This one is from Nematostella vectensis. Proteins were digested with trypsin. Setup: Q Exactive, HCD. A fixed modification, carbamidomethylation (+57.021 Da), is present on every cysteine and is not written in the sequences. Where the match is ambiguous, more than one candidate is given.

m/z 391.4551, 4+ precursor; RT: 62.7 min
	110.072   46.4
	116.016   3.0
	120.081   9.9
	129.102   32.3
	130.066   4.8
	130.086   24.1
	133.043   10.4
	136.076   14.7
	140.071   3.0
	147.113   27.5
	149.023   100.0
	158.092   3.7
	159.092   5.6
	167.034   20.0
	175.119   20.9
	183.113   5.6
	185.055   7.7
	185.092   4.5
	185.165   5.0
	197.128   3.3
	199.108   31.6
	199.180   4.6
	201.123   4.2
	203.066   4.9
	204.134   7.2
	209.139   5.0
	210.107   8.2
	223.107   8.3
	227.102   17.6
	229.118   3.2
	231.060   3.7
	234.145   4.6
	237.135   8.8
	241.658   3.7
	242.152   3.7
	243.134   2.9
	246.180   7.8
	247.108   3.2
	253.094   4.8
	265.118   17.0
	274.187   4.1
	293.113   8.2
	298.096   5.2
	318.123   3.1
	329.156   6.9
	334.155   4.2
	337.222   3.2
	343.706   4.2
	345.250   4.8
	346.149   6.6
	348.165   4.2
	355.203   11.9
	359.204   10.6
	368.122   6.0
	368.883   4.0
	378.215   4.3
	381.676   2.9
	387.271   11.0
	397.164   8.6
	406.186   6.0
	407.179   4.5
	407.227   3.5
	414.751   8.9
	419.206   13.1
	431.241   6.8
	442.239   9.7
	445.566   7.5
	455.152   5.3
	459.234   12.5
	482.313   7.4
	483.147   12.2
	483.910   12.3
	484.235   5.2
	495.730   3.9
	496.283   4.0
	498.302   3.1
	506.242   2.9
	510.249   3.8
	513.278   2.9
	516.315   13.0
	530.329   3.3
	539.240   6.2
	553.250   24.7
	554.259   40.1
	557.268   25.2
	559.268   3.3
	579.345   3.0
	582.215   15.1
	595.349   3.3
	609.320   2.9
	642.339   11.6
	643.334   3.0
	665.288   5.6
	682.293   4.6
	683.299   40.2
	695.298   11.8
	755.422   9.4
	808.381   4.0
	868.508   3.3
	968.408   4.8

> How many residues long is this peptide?
Residues: 13.

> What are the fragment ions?
y1 +K 147.113, y2 +V 246.180, y3 +V 345.250, y4 +H 482.313, y4²⁺ 241.658, y5 +C 642.339, y6 +L 755.422, y6²⁺ 378.215, y7 +I 868.508, y9³⁺ +HV 368.883, y10³⁺ +D 407.227, y11³⁺ +D 445.566, y12³⁺ +D 483.910, b2 +LD 229.118, b6 695.298, b7 +I 808.381, y1-H2O 129.102, y1-NH3 130.086, a2 201.123, int DDH 368.122, int CHV 397.164, int DDDH 483.147, int LCHV 510.249, imm H 110.072, imm C(cam) 133.043

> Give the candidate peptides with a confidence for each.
{"LDDDHVILCHVVK": "high"}